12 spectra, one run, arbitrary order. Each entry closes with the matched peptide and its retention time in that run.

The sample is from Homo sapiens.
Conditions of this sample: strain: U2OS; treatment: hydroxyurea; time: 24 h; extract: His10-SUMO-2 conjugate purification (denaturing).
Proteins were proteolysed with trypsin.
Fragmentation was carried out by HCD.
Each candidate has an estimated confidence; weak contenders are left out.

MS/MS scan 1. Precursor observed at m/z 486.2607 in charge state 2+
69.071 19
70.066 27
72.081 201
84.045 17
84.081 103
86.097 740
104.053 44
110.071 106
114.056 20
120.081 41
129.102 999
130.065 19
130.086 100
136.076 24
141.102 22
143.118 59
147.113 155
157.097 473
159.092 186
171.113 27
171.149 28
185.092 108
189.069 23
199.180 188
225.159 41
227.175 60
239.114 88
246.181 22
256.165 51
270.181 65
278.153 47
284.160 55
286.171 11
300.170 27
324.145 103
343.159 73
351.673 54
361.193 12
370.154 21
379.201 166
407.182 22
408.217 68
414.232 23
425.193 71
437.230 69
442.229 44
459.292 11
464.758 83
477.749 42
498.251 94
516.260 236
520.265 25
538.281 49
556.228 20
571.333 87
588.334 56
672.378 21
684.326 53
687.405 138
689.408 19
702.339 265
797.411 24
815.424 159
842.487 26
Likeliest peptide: [Carbamyl]-ILWHTMK
Confidence: confident
Fragment matches: 84.081 = Imm-K-NH3, 86.097 = Imm-L/I, 104.053 = Imm-M, 110.071 = Imm-H, 129.102 = a1, 130.086 = y1-NH3, 147.113 = y1, 157.097 = b1, 159.092 = Imm-W, 239.114 = internal-HT, 270.181 = b2, 278.153 = y2, 300.170 = internal-LW, 324.145 = internal-WH, 343.159 = y5-NH3^2+, 351.673 = y5^2+, 361.193 = y3-H2O, 370.154 = internal-HTM, 379.201 = y3, 407.182 = internal-WHT-H2O, 408.217 = y6^2+, 425.193 = internal-WHT, 437.230 = internal-LWH, 477.749 = prec-NH3^2+, 498.251 = y4-H2O, 516.260 = y4, 538.281 = internal-LWHT, 684.326 = y5-H2O, 702.339 = y5, 797.411 = y6-H2O, 815.424 = y6
Retention time: 65.5 min

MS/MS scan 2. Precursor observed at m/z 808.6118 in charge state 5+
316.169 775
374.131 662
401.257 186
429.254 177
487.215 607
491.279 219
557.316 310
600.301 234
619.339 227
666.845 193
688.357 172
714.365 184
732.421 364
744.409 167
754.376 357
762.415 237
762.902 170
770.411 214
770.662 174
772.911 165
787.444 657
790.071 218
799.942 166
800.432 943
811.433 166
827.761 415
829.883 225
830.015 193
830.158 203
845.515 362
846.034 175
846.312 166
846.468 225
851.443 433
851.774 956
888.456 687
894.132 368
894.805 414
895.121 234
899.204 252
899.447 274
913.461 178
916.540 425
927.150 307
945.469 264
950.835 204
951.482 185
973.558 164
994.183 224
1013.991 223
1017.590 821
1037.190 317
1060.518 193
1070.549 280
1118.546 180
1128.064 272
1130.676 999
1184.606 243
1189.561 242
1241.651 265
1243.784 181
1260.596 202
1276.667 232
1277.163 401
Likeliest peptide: MALIQMGSVEEAVQALIDLHNHDLGENHHLRVSFSK
Confidence: confident
Fragment matches: 316.169 = b3, 401.257 = a4, 429.254 = b4, 557.316 = b5, 688.357 = b6, 762.415 = y13^2+, 790.071 = y20^3+, 827.761 = y21^3+, 851.443 = y22^3+, 851.774 = y22^3+ iso1, 888.456 = y15^2+, 894.132 = y23^3+, 913.461 = b9-H2O, 927.150 = y24^3+, 945.469 = y16^2+, 950.835 = y25^3+, 973.558 = y8, 1013.991 = y17^2+, 1060.518 = b10, 1070.549 = y18^2+, 1128.064 = y19^2+, 1184.606 = y20^2+, 1189.561 = b11, 1260.596 = b12, 1276.667 = y22^2+, 1277.163 = y22^2+ iso1
Retention time: 91.9 min

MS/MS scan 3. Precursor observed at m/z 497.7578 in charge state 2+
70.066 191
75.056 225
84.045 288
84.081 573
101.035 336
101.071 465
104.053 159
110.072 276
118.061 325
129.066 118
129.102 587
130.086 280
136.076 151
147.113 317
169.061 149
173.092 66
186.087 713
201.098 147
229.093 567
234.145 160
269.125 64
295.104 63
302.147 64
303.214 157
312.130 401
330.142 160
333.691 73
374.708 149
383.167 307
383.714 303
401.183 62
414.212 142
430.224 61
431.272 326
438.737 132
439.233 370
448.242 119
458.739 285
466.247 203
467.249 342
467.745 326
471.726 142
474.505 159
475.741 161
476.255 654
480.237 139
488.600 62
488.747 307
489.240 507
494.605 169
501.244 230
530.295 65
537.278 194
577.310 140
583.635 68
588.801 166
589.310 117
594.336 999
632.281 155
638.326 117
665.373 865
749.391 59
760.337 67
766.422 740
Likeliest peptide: [Carbamyl]-GQTAYQRK
Confidence: confident
Fragment matches: 84.045 = Imm-Q-NH3, 84.081 = Imm-K-NH3, 101.035 = b1, 101.071 = Imm-Q, 129.102 = y1-H2O, 130.086 = y1-NH3, 136.076 = Imm-Y, 147.113 = y1, 173.092 = internal-TA, 201.098 = a2, 229.093 = b2, 302.147 = a3, 303.214 = y2, 312.130 = b3-H2O, 330.142 = b3, 374.708 = y6-H2O^2+, 383.167 = b4-H2O, 383.714 = y6^2+, 431.272 = y3, 438.737 = y7-H2O^2+, 439.233 = y7-NH3^2+, 488.747 = prec-H2O^2+, 489.240 = prec-NH3^2+, 577.310 = y4-NH3, 594.336 = y4, 665.373 = y5, 749.391 = y6-NH3, 766.422 = y6
Retention time: 10.7 min

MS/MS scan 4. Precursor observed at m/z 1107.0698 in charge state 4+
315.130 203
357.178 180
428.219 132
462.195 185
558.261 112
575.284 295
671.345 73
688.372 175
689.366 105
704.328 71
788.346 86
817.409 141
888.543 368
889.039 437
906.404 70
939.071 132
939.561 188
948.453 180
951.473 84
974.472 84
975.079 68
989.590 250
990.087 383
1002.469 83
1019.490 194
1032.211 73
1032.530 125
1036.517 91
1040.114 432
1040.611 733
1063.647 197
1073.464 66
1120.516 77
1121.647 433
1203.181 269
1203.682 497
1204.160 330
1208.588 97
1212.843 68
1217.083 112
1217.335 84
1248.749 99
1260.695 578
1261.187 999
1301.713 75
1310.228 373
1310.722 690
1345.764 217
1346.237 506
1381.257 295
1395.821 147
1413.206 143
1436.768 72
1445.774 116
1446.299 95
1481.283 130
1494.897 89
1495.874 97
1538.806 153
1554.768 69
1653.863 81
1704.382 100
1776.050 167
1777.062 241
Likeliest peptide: INEAFIEMATTEDAQAAVDYYTTTPALVFGKPVRVHLSQK
Confidence: confident
Fragment matches: 315.130 = internal-NEA, 357.178 = b3, 428.219 = b4, 558.261 = b5-NH3, 575.284 = b5, 671.345 = b6-NH3, 688.372 = b6, 817.409 = b7, 888.543 = y16^2+, 889.039 = y16^2+ iso1, 939.071 = y17^2+, 948.453 = b8, 989.590 = y18^2+, 990.087 = y18^2+ iso1, 1002.469 = b9-NH3, 1019.490 = b9, 1040.114 = y19^2+, 1040.611 = y19^2+ iso1, 1063.647 = y9, 1121.647 = y20^2+, 1203.181 = y21^2+, 1203.682 = y21^2+ iso1, 1248.749 = y11, 1260.695 = y22^2+, 1261.187 = y22^2+ iso1, 1301.713 = y23-NH3^2+, 1310.228 = y23^2+, 1310.722 = y23^2+ iso1, 1345.764 = y24^2+, 1381.257 = y25^2+, 1395.821 = y12, 1436.768 = y26-NH3^2+, 1494.897 = y13, 1776.050 = y16, 1777.062 = y16 iso1
Retention time: 91.5 min

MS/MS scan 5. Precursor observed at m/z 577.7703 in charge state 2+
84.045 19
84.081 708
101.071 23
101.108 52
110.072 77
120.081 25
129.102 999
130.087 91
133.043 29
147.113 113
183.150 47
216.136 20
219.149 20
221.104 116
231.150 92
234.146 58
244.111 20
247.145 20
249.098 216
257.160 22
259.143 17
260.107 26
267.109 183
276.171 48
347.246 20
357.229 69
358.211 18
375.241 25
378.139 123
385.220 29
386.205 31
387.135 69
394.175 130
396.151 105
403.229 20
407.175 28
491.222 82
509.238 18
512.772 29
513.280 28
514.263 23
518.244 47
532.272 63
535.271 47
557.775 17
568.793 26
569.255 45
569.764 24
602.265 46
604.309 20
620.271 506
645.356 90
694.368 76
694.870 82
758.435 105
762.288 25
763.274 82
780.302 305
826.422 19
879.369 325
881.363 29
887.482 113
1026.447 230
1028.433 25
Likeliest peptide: KFVC[Carbamidomethyl]PEC[Carbamidomethyl]SK
Confidence: confident
Fragment matches: 84.045 = Imm-E-H2O, 84.081 = Imm-K-NH3, 101.108 = a1, 120.081 = Imm-F, 129.102 = y1-H2O, 130.087 = y1-NH3, 133.043 = Imm-C(cam), 147.113 = y1, 216.136 = y2-H2O, 234.146 = y2, 259.143 = b2-NH3, 276.171 = b2, 347.246 = a3, 357.229 = b3-H2O, 358.211 = b3-NH3, 375.241 = b3, 387.135 = internal-C[Carbamidomethyl]PE, 394.175 = y3, 407.175 = internal-FVC[Carbamidomethyl], 518.244 = b4-NH3, 535.271 = b4, 569.255 = prec-NH3^2+, 602.265 = y5-H2O, 620.271 = y5, 762.288 = y6-H2O, 763.274 = y6-NH3, 780.302 = y6, 879.369 = y7, 1026.447 = y8
Retention time: 17.0 min

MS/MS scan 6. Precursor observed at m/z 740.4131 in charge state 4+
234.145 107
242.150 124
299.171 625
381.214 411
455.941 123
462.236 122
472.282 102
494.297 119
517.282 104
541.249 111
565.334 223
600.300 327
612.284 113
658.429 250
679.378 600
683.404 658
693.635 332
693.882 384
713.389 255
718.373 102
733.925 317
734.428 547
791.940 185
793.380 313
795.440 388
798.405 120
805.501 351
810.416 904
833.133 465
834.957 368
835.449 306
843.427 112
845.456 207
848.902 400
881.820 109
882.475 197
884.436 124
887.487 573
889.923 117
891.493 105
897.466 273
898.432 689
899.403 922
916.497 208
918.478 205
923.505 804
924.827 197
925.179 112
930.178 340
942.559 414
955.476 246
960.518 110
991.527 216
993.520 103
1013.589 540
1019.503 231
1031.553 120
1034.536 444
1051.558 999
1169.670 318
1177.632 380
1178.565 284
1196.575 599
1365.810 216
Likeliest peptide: GIQYLIERGFLSDTPVGVAHFILERK
Confidence: confident
Fragment matches: 299.171 = b3, 455.941 = y12^3+, 462.236 = b4, 658.429 = y5, 683.404 = y12^2+, 733.925 = y13^2+, 734.428 = y13^2+ iso1, 795.440 = y21^3+, 805.501 = y6, 833.133 = y22^3+, 834.957 = y15^2+, 887.487 = y23^3+, 891.493 = y16^2+, 930.178 = y24^3+, 942.559 = y7, 1013.589 = y8, 1169.670 = y10, 1177.632 = b10, 1365.810 = y12
Likely also present: LM[Oxidation]DHVGTEPSIKEDQVIQLMNAIFSK, 4+, precursor 740.63. Ions: 234.145 = y2, 381.214 = y3, 494.297 = y4, 565.334 = y5, 612.284 = b5, 679.378 = y6, 810.416 = y7, 923.505 = y8, 1051.558 = y9
Retention time: 90.7 min

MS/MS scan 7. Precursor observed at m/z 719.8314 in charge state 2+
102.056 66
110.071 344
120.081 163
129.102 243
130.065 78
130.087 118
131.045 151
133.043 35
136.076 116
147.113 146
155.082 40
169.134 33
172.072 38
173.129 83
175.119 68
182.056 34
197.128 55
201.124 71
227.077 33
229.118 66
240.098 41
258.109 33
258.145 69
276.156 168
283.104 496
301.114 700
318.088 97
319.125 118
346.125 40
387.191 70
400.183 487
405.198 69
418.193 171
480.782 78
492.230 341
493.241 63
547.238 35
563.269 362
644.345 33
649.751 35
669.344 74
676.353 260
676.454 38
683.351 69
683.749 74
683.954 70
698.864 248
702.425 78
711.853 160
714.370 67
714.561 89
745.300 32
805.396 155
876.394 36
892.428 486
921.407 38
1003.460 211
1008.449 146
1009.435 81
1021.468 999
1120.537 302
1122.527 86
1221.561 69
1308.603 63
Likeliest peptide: [Carbamyl]-SSTVESEIASEEK
Confidence: confident
Fragment matches: 102.056 = Imm-E, 129.102 = y1-H2O, 130.087 = y1-NH3, 131.045 = b1, 147.113 = y1, 173.129 = internal-TV-CO, 201.124 = internal-TV, 229.118 = internal-VE, 258.145 = y2-H2O, 276.156 = y2, 301.114 = b3-H2O, 319.125 = b3, 346.125 = internal-ESE, 387.191 = y3-H2O, 400.183 = b4-H2O, 405.198 = y3, 418.193 = b4, 492.230 = y4, 547.238 = b5, 563.269 = y5, 676.353 = y6, 745.300 = b7-H2O, 805.396 = y7, 876.394 = b8, 892.428 = y8, 1003.460 = y9-H2O, 1021.468 = y9, 1120.537 = y10
Retention time: 53.6 min

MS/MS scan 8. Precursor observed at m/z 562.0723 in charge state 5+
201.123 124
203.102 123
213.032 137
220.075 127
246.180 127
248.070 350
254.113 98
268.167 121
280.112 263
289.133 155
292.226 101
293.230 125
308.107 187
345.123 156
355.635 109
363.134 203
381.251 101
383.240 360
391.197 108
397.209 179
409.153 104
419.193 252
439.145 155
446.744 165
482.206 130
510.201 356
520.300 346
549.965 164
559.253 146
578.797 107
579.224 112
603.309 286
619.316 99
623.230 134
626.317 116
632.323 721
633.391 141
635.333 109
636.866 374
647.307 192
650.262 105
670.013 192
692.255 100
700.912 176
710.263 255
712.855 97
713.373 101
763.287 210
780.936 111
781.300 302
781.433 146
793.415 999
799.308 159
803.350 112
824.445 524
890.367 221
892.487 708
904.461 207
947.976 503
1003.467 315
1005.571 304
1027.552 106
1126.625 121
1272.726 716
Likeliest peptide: TTC[Carbamidomethyl]FMSAISC[Carbamidomethyl]SC[Carbamidomethyl]KPGLLVC[Carbamidomethyl]LHHVK
Confidence: confident
Fragment matches: 201.123 = internal-IS, 203.102 = b2, 220.075 = internal-SC[Carbamidomethyl]-CO, 246.180 = y2, 248.070 = internal-SC[Carbamidomethyl], 268.167 = internal-PGL, 280.112 = internal-C[Carbamidomethyl]F-CO, 289.133 = internal-C[Carbamidomethyl]K, 308.107 = internal-C[Carbamidomethyl]F, 345.123 = b3-H2O, 363.134 = b3, 381.251 = internal-PGLL, 383.240 = y3, 397.209 = y6^2+, 409.153 = internal-TC[Carbamidomethyl]F, 439.145 = internal-C[Carbamidomethyl]FM, 446.744 = y7^2+, 482.206 = a4, 510.201 = b4, 520.300 = y4, 549.965 = y14^3+, 603.309 = y15^3+, 623.230 = b5-H2O, 632.323 = y16^3+, 636.866 = y11^2+, 670.013 = y17^3+, 700.912 = y12^2+, 710.263 = b6-H2O, 780.936 = y13^2+, 781.300 = b7-H2O, 781.433 = y13^2+ iso1, 793.415 = y6, 799.308 = b7, 824.445 = y14^2+, 892.487 = y7, 904.461 = y15^2+, 947.976 = y16^2+, 1005.571 = y8, 1272.726 = y11
Retention time: 61.5 min

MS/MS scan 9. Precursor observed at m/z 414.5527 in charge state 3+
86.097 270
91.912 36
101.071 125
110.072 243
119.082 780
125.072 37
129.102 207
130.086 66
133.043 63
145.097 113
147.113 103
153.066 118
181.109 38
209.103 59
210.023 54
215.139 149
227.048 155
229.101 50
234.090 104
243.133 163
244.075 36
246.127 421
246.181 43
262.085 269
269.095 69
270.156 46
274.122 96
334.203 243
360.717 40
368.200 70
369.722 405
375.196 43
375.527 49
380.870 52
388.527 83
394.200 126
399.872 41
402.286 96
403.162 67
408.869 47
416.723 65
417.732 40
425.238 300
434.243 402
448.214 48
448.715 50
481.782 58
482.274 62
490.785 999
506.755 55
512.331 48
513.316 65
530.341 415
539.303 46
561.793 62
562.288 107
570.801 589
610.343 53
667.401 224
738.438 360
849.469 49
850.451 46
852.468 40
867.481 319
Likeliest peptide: TC[Carbamidomethyl]IEAHQRVK
Confidence: confident
Fragment matches: 86.097 = Imm-L/I, 101.071 = Imm-Q, 110.072 = Imm-H, 129.102 = y1-H2O, 130.086 = y1-NH3, 133.043 = Imm-C(cam), 147.113 = y1, 181.109 = internal-AH-CO, 209.103 = internal-AH, 215.139 = internal-IE-CO, 234.090 = a2, 243.133 = internal-IE, 244.075 = b2-H2O, 246.127 = internal-C[Carbamidomethyl]I-CO, 246.181 = y2, 262.085 = b2, 274.122 = internal-C[Carbamidomethyl]I, 334.203 = y5^2+, 369.722 = y6^2+, 380.870 = y9^3+, 402.286 = y3, 403.162 = internal-C[Carbamidomethyl]IE, 425.238 = y7-H2O^2+, 434.243 = y7^2+, 481.782 = y8-H2O^2+, 482.274 = y8-NH3^2+, 490.785 = y8^2+, 512.331 = y4-H2O, 513.316 = y4-NH3, 530.341 = y4, 561.793 = y9-H2O^2+, 562.288 = y9-NH3^2+, 570.801 = y9^2+, 667.401 = y5, 738.438 = y6, 849.469 = y7-H2O, 850.451 = y7-NH3, 867.481 = y7
Retention time: 9.6 min

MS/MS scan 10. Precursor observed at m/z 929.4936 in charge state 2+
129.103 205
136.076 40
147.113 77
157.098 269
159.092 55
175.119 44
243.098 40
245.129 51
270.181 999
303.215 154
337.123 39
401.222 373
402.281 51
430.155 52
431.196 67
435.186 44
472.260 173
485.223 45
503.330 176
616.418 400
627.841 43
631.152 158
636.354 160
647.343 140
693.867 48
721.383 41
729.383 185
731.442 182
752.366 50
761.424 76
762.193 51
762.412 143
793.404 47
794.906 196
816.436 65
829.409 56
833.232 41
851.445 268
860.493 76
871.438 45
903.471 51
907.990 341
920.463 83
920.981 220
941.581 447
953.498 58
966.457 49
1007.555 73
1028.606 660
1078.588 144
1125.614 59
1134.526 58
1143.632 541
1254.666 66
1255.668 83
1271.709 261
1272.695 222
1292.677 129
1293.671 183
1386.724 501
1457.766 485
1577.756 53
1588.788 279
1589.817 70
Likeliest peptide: [Carbamyl]-LLMADQDSPLDLTVRK
Confidence: confident
Fragment matches: 129.103 = a1, 147.113 = y1, 157.098 = b1, 270.181 = b2, 303.215 = y2, 401.222 = b3, 402.281 = y3, 430.155 = internal-ADQD, 431.196 = internal-LMAD, 472.260 = b4, 503.330 = y4, 616.418 = y5, 627.841 = y11-NH3^2+, 636.354 = y11^2+, 693.867 = y12^2+, 729.383 = y13^2+, 731.442 = y6, 794.906 = y14^2+, 851.445 = y15^2+, 920.981 = prec-NH3^2+, 941.581 = y8, 1028.606 = y9, 1143.632 = y10, 1254.666 = y11-NH3, 1255.668 = y11-NH3 iso1, 1271.709 = y11, 1386.724 = y12, 1457.766 = y13, 1588.788 = y14
Retention time: 81.2 min

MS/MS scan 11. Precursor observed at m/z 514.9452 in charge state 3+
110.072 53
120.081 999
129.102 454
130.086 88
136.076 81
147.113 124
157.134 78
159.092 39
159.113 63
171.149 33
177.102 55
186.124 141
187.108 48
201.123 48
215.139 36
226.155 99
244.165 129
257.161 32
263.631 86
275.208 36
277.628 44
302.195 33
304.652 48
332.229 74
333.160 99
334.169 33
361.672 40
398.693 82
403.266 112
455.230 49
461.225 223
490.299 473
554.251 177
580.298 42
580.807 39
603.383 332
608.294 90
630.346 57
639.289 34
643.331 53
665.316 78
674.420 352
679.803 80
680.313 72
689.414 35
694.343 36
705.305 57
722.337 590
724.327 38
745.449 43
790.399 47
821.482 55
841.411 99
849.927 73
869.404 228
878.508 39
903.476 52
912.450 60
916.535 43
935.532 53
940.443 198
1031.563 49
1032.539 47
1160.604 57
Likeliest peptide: [Carbamyl]-RGFGFGGFAISAGKK
Confidence: confident
Fragment matches: 120.081 = Imm-F, 129.102 = y1-H2O, 130.086 = y1-NH3, 147.113 = y1, 186.124 = internal-GK, 201.123 = internal-IS, 257.161 = internal-AGK, 275.208 = y2, 302.195 = y6^2+, 304.652 = b5^2+, 332.229 = y3, 333.160 = b6^2+, 361.672 = b7^2+, 403.266 = y4, 461.225 = b4, 490.299 = y5, 580.298 = a5, 603.383 = y6, 608.294 = b5, 665.316 = b6, 674.420 = y7, 694.343 = a7, 705.305 = b7-NH3, 722.337 = b7, 821.482 = y8, 841.411 = a8, 869.404 = b8, 878.508 = y9, 912.450 = a9, 935.532 = y10, 940.443 = b9
Retention time: 61.2 min

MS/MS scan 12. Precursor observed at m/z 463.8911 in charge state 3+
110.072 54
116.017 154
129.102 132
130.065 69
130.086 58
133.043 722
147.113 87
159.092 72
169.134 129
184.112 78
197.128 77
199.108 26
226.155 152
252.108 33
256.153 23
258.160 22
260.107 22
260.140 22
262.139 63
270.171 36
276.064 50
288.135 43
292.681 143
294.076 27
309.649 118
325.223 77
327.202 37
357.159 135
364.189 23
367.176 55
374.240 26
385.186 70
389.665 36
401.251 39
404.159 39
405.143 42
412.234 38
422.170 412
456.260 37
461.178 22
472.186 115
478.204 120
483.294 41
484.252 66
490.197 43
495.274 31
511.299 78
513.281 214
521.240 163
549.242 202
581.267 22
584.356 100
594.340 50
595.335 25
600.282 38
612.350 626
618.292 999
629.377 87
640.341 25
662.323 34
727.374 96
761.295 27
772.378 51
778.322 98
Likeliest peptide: KPTWVC[Carbamidomethyl]PVC[Carbamidomethyl]DK
Confidence: fairly confident
Fragment matches: 129.102 = y1-H2O, 130.086 = y1-NH3, 133.043 = Imm-C(cam), 147.113 = y1, 159.092 = Imm-W, 169.134 = internal-PV-CO, 197.128 = internal-PV, 199.108 = internal-PT, 226.155 = b2, 260.107 = internal-VC[Carbamidomethyl], 260.140 = internal-TW-CO, 262.139 = y2, 276.064 = internal-C[Carbamidomethyl]D, 288.135 = internal-TW, 309.649 = y5^2+, 327.202 = b3, 357.159 = internal-VC[Carbamidomethyl]P, 367.176 = internal-PTW-H2O, 385.186 = internal-PTW, 389.665 = y6^2+, 404.159 = y3-H2O, 405.143 = y3-NH3, 422.170 = y3, 472.186 = internal-PVC[Carbamidomethyl]D, 484.252 = internal-PTWV, 495.274 = b4-H2O, 513.281 = b4, 521.240 = y4, 584.356 = a5, 594.340 = b5-H2O, 600.282 = y5-H2O, 612.350 = b5, 618.292 = y5, 761.295 = y6-NH3, 772.378 = b6, 778.322 = y6
Retention time: 35.6 min